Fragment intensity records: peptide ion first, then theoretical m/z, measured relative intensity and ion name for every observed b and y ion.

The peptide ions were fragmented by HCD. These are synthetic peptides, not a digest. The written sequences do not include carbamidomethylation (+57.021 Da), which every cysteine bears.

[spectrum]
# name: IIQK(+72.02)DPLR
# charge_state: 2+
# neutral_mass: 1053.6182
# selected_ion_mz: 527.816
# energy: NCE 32
175.119;0.55 y1+
227.175;0.29 b2+
288.203;0.03 y2+
350.703;0.01 y5++
355.234;0.06 b3+
385.256;0.78 y3+
414.732;0.17 y6++
500.283;0.19 y4+
700.399;0.46 y5+
828.457;1.00 y6+
941.541;0.22 y7+

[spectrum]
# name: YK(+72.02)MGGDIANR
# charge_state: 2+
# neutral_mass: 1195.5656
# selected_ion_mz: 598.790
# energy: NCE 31
175.119;0.11 y1+
289.162;0.03 y2+
360.199;0.09 y3+
364.187;0.49 b2+
417.200;0.02 y8++
473.283;0.14 y4+
495.227;0.04 b3+
517.258;0.04 y9++
552.249;0.03 b4+
588.310;0.01 y5+
645.331;0.05 y6+
702.353;0.53 y7+
724.297;0.04 b6+
833.393;1.00 y8+
908.418;0.01 b8+
1033.510;0.03 y9+

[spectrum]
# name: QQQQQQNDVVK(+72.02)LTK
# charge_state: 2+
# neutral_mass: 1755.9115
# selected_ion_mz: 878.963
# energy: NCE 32
147.113;0.48 y1+
248.160;0.95 y2+
257.124;1.00 b2+
361.245;0.55 y3+
385.183;0.35 b3+
513.242;0.04 b4+
561.361;0.73 y4+
641.300;0.02 b5+
660.429;0.33 y5+
755.386;0.06 b12++
759.497;0.18 y6+
769.359;0.03 b6+
874.524;0.26 y7+
988.567;0.46 y8+
1097.497;0.01 b9+
1116.626;0.21 y9+
1196.565;0.10 b10+
1244.684;0.18 y10+
1372.743;0.09 y11+
1500.802;0.12 y12+
1610.813;0.05 b13+

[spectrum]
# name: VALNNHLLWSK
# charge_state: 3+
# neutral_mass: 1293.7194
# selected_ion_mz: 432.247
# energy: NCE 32
147.113;0.73 y1+
171.113;0.68 b2+
234.145;0.54 y2+
284.197;0.04 b3+
325.174;0.02 b6++
420.224;0.27 y3+
449.251;0.14 y7++
506.272;0.65 y8++
512.283;0.02 b5+
562.814;1.00 y9++
598.333;0.97 y10++
646.392;0.17 y5+
783.451;0.10 y6+
897.494;0.11 y7+
1011.537;0.15 y8+

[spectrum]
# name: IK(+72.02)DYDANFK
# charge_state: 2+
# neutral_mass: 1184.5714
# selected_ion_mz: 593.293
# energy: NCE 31
147.113;0.17 y1+
240.134;0.01 y4++
294.181;0.18 y2+
314.207;0.32 b2+
354.166;0.03 b5++
389.685;0.01 b6++
408.224;0.17 y3+
429.234;0.15 b3+
479.261;0.35 y4+
536.751;0.21 y8++
592.298;0.02 b4+
594.288;0.24 y5+
707.325;0.03 b5+
757.352;0.34 y6+
778.362;0.01 b6+
872.378;1.00 y7+
892.405;0.02 b7+
1039.473;0.01 b8+
1072.495;0.50 y8+

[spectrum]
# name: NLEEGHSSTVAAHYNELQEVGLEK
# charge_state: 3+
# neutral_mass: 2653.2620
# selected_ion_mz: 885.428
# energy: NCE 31
147.113;0.43 y1+
228.134;0.86 b2+
357.177;0.69 b3+
389.239;0.10 y3+
401.719;0.07 y7++
446.261;0.65 y4+
478.209;0.10 b9++
486.219;0.27 b4+
527.744;0.08 b10++
545.329;0.17 y5+
563.262;0.13 b11++
598.781;0.02 b12++
661.335;0.03 y11++
667.310;0.38 b13++
674.372;0.15 y6+
680.300;0.12 b6+
729.865;0.15 y12++
748.842;0.38 b14++
765.383;0.12 y13++
767.332;0.21 b7+
802.430;1.00 y7+
805.863;0.40 b15++
870.385;0.37 b16++
915.515;0.41 y8+
926.927;0.17 b17++
944.476;0.13 y17++
955.412;0.17 b9+
987.992;0.37 y18++
1044.557;0.04 y9+
1054.480;0.04 b10+
1055.477;0.43 b19++
1085.032;0.43 y20++
1125.517;0.32 b11+
1133.522;0.09 b21++
1149.553;0.67 y21++
1158.600;0.59 y10+
1190.064;0.23 b22++
1214.075;0.48 y22++
1270.617;0.10 y23++
1321.663;0.31 y11+
1333.613;0.04 b13+
1458.722;0.15 y12+